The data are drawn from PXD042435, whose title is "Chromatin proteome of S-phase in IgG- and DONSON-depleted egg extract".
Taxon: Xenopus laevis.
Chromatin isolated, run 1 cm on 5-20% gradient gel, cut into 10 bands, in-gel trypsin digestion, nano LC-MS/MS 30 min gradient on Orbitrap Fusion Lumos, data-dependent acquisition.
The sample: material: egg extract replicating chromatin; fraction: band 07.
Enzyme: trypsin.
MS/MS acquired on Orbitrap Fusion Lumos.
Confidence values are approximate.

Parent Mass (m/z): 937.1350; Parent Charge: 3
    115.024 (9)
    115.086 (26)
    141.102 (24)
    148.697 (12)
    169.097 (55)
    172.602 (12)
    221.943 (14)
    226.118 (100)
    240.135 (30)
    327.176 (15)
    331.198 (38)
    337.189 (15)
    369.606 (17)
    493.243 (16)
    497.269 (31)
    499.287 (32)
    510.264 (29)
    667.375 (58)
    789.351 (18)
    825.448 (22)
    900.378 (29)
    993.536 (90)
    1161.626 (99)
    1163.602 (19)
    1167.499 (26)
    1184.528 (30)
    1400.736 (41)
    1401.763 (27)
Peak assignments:
| m/z | ion |
|---|---|
| 331.198 | y(3)+ |
| 499.287 | y(5)+ |
| 667.375 | y(7)+ |
| 825.448 | y(9)+ |
| 993.536 | y(11)+ |
| 497.269 | y(11)++ |
| 1161.626 | y(13)+ |
| 1400.736 | y(16)+ |
| 510.264 | b(5)+ |
| 1184.528 | b(11)+ |
| 493.243 | b(5)-NH3+ |
| 1167.499 | b(11)-NH3+ |
| 141.102 | int(PA-CO) |
| 169.097 | int(PA) |
| 226.118 | int(PQ) |
| 240.135 | int(PAA) |
Proposed sequence: IGNPQPYNDGQPQPAAPAPASAPAPAPSK
Match confidence: 0.90
Modified residues: none
Chemical formula: C124H189N35O40
Calculated mass: 2808.3831 Da
Precursor mass error: +0.0 ppm
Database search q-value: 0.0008
Order taken from the database: I1-Q5, P6-Q11, P12-Q13, P14-A16, P17-A18, P19-A20, S21-A22, P23-A24, P25-A26, P27-K29